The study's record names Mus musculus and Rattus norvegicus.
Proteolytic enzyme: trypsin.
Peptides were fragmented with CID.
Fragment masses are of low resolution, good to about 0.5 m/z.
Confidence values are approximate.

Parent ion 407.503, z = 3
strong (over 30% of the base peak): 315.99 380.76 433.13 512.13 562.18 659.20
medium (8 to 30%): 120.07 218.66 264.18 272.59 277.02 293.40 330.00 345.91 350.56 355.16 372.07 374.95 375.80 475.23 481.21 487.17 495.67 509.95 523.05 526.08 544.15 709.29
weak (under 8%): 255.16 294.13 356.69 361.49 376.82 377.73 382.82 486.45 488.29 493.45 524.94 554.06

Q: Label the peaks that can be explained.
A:
m/z 120.07: immonium F
m/z 272.59: y5-H2O 2+
m/z 330.00: b5 2+
m/z 355.16: y6 2+
m/z 433.13: y4
m/z 512.13: b4
m/z 544.15: y5-H2O
m/z 562.18: y5
m/z 659.20: b5
m/z 709.29: y6

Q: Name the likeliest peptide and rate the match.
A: NHEMFEGNDK (confident)